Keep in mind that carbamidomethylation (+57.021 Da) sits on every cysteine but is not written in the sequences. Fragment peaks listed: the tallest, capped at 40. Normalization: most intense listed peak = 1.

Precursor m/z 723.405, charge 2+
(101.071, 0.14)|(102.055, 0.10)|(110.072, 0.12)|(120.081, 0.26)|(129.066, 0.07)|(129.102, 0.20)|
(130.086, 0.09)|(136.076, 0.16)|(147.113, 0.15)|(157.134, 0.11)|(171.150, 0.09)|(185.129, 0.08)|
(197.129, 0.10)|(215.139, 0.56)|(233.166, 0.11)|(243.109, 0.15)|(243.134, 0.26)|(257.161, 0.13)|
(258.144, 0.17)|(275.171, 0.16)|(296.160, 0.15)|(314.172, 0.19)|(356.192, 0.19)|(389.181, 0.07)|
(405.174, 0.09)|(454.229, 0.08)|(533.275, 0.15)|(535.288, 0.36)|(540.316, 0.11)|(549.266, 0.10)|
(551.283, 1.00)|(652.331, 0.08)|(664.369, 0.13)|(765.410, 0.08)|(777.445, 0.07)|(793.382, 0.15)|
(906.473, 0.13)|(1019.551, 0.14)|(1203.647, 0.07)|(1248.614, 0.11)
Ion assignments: {"147.11": "y1+", "275.17": "y2+", "551.28": "y4+", "664.37": "y5+", "777.45": "y6+", "1019.55": "y8+", "243.13": "b2+", "314.17": "b3+", "129.10": "y1-H2O+", "130.09": "y1-NH3+", "257.16": "y2-H2O+", "258.14": "y2-NH3+", "533.28": "y4-H2O+", "296.16": "b3-H2O+", "652.33": "b6-NH3+", "765.41": "b7-NH3+", "102.06": "a1+", "215.14": "a2+", "157.13": "int(IA-CO)", "185.13": "int(IA)", "243.11": "int(NQ)", "356.19": "int(LNQ)", "405.17": "int(P[Oxidation]YQ)", "101.07": "immonium Q", "136.08": "immonium Y"}
Top hit: EIALNQLIP[Oxidation]YQK
Confidence: about even
Observed mass: 1444.795 Da

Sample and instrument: Species in the dataset: Anaerostipes caccae and Pseudoramibacter alactolyticus. Recorded for this sample: material: cells; time: mid-exponential phase. The proteins underwent trypsin digestion. The mass spectrometer used was Q Exactive, with HCD as the fragmentation method.